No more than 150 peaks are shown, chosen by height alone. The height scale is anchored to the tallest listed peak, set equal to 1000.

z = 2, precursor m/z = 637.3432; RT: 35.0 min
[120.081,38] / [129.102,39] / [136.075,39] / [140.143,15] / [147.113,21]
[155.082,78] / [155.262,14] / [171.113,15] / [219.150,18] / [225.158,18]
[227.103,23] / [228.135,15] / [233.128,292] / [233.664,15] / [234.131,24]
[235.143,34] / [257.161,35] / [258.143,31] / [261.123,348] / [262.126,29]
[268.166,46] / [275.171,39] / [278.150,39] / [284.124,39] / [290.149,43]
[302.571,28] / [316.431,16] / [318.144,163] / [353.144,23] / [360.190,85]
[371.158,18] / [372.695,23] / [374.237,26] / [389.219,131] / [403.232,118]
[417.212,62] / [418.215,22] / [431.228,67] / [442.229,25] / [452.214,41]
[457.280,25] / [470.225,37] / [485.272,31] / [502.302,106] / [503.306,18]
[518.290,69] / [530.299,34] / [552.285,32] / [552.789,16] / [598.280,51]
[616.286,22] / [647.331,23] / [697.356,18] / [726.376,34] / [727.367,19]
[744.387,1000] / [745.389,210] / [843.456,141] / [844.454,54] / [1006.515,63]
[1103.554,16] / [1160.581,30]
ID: LGPYVPEGSVQK 0.99
Modified residues: none; Precursor mass error: +0.3 ppm; Intensity explained: 86%; From protein: Cholesterol oxidase (ASPBRDRAFT_204420, A0A1L9URA2); Residues the ladder does not order: G8-S9
Marked peaks: {"744.39": "y_7", "261.12": "int(PY)", "233.13": "int(PY-CO)", "745.39": "y_7 isotope", "318.14": "int(GPY)", "843.46": "y_8", "403.23": "a_4", "502.30": "a_5", "360.19": "int(PYV)", "155.08": "int(GP)", "518.29": "y_5", "431.23": "b_4", "1006.52": "y_9", "417.21": "int(GPYV)", "844.45": "y_8 isotope", "598.28": "int(PEGSVQ)", "268.17": "b_3", "129.10": "y_1-H2O", "284.12": "int(PEG)", "136.08": "imm Y", "275.17": "y_2", "470.23": "int(PEGSV)", "257.16": "y_2-H2O", "726.38": "y_7-H2O", "530.30": "b_5", "552.29": "y_10++", "258.14": "y_2-NH3", "1160.58": "y_11", "262.13": "int(PY) isotope", "374.24": "y_3", "234.13": "int(PY-CO) isotope", "227.10": "int(PE)", "372.70": "y_7++", "647.33": "y_6", "418.22": "int(GPYV) isotope", "147.11": "y_1", "727.37": "y_7-NH3", "503.31": "a_5 isotope", "371.16": "int(PEGS)", "1103.55": "y_10", "552.79": "y_10++ isotope", "171.11": "b_2", "228.14": "int(VQ)"}

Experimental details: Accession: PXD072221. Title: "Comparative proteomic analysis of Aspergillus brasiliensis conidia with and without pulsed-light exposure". Derived from Aspergillus brasiliensis CBS 101740. Sample conditions: strain: CBS 101740; material: conidia; treatment: untreated control; dose: 0 J/cm2. The peptides come from proteins digested with trypsin. The mass spectrometer was Q Exactive HF.